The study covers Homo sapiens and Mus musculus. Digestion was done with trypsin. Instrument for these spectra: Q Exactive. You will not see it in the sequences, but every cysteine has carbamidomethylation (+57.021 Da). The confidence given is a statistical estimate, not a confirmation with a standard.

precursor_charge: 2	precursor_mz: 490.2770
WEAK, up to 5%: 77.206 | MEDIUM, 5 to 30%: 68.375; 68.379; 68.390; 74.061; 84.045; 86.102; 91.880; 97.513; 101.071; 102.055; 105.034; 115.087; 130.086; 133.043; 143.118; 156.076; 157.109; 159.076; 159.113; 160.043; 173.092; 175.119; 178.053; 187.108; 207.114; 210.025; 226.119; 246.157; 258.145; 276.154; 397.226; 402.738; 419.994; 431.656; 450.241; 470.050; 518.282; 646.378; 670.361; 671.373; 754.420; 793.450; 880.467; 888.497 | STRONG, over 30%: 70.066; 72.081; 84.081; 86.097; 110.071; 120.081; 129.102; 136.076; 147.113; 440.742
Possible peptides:
1. SVFKELEK	95%
Monoisotopic mass: 978.5386 Da
Explained intensity: 57%
Cleavages seen: 5 of 7
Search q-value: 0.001
Taxon: Mus musculus
Order taken from the database: S1-V2, E5-L6
Ions assigned: y(1) = 147.113; y(2) = 276.154; y(4) = 518.282; y(5) = 646.378; y(6) = 793.450; y(6)++ = 397.226; b(2) = 187.108; y(1)-H2O = 129.102; y(1)-NH3 = 130.086; y(2)-H2O = 258.145; a(2) = 159.113; immonium V = 72.081; immonium E-H2O = 84.045; immonium K-NH3 = 84.081; immonium L/I = 86.097; immonium E = 102.055; immonium F = 120.081